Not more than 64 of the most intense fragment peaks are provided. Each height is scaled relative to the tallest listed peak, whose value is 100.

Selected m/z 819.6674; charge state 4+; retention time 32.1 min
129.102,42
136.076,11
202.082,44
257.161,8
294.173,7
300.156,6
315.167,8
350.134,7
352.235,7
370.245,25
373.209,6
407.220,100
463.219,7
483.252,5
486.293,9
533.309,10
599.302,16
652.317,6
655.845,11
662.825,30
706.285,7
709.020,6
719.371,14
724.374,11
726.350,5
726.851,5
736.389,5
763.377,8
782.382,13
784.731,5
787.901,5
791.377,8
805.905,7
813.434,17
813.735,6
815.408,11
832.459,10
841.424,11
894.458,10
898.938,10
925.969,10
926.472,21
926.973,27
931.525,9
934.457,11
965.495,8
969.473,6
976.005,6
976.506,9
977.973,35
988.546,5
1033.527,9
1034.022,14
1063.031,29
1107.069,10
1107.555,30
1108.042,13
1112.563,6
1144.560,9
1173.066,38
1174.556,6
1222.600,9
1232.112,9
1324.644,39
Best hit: GAKIYGELVGYGISADAYHLTAPDPEGRGAAR [near certain]
Modifications: none
Molecular formula: C145H223N41O46
Backbone bonds with an ion: 18 of 31
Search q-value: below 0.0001
Organism: Akkermansia muciniphila
Measured neutral mass: 3274.640 Da
Stretches of unproven order: G1-K3, G6-E7, G12-I13, T21-D24, P25-E26, G27-R32
Peaks accounted for:
m/z 136.076: imm Y
m/z 257.161: b3
m/z 294.173: y6^2
m/z 300.156: internal-GEL
m/z 350.134: internal-YGE
m/z 352.235: b4-H2O
m/z 370.245: b4
m/z 407.220: y8^2
m/z 463.219: internal-IYGE
m/z 483.252: y14^3
m/z 533.309: b5
m/z 599.302: y12^2
m/z 652.317: y19^3
m/z 655.845: y13^2
m/z 709.020: y21^3
m/z 719.371: b7
m/z 724.374: y14^2
m/z 763.377: y22^3
m/z 782.382: y23^3
m/z 805.905: y15^2
m/z 813.434: y8
m/z 815.408: y24^3
m/z 832.459: b8
m/z 841.424: y16^2
m/z 898.938: y17^2
m/z 931.525: b9
m/z 934.457: y18^2
m/z 969.473: y28^3
m/z 977.973: y19^2
m/z 988.546: b10
m/z 1063.031: y21^2
m/z 1144.560: y22^2
m/z 1173.066: y23^2
m/z 1222.600: y24^2
m/z 1232.112: b24^2
Likely also present: SNIPDFASASYPEIK/2 at m/z 819.91, with b2 202.082, b3 315.167, y4 486.293, y6 736.389, y8 894.458, y9 965.495, y10 1112.563, y12 1324.644

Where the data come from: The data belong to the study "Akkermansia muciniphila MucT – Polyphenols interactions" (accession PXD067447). This sample is of Akkermansia muciniphila ATCC BAA-835 origin. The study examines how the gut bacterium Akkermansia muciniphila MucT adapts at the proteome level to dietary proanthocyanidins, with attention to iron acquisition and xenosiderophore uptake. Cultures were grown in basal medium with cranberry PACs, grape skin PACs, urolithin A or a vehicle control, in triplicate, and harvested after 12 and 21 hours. The sample: strain: MucT (ATCC BAA-835); material: cells; medium: basal medium; treatment: vehicle control; time: 21 h. The proteins underwent trypsin digestion. Recorded with HCD fragmentation (instrument: Orbitrap Exploris 480).